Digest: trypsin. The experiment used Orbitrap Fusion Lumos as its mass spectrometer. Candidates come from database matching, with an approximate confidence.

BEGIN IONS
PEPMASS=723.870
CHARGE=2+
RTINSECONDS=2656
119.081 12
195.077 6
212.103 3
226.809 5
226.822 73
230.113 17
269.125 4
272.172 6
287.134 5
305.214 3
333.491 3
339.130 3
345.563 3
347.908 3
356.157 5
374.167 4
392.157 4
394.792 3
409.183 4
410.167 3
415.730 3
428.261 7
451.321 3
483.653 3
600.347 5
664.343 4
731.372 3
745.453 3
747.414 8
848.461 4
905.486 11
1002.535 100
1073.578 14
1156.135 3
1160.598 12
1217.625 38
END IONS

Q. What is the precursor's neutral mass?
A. From (m/z − 1.00728) × 2 we get 1445.725 Da.

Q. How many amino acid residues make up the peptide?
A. Peptide length = 15 residues.

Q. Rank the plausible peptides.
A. TQGSAPGTFTAGVPR
Confidence in the match: 99%

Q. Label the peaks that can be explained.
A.
b2-H2O: 212.103
b2: 230.113
b3-H2O: 269.125
y2: 272.172
b3: 287.134
b4-H2O: 356.157
b4: 374.167
y8-H2O(2+): 415.730
y4: 428.261
y6: 600.347
y14-H2O(2+): 664.343
y7: 747.414
y8: 848.461
y9: 905.486
y10: 1002.535
y11: 1073.578
y12: 1160.598
y13: 1217.625

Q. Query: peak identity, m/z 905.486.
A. At m/z 905.486: y9, corresponding to the last 9 residues (GTFTAGVPR), charge 1+.

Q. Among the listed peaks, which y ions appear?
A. y2, y4, y6, y7, y8, y9, y10, y11, y12 and y13.

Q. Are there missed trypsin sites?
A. Missed cleavages: none.